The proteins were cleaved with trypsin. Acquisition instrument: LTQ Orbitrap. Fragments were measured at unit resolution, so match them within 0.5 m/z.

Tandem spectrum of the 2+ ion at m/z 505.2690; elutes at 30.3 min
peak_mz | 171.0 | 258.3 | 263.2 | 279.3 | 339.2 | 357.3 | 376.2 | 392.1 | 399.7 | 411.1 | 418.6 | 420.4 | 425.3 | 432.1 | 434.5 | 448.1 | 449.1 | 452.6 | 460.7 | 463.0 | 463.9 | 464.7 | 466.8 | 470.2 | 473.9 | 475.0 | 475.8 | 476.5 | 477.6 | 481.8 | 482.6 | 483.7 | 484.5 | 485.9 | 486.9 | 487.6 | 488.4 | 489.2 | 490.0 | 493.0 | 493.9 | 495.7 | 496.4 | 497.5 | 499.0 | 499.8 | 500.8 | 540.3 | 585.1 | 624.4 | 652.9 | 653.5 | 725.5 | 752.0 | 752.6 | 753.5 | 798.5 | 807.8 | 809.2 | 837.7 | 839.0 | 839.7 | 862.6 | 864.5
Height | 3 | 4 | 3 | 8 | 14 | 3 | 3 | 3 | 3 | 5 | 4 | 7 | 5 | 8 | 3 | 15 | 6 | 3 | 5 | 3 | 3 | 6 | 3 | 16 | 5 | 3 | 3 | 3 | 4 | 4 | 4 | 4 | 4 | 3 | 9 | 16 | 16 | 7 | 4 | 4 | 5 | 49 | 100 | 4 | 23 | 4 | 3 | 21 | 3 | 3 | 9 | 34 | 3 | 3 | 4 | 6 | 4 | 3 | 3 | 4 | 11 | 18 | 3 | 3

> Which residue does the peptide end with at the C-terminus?
R (arginine).

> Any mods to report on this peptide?
Negative.

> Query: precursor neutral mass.
1008.523 Da, from (m/z − 1.00728) × 2.

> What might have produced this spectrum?
GLSVIDSYR, confident

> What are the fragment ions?
b2 (171.0), b3 (258.3), b4-H2O (339.2), b4 (357.3), y3 (425.3), b5 (470.2), prec-H2O^2+ (496.4), y4 (540.3), y5 (653.5), y7 (839.7)

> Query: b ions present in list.
b2, b3, b4 and b5.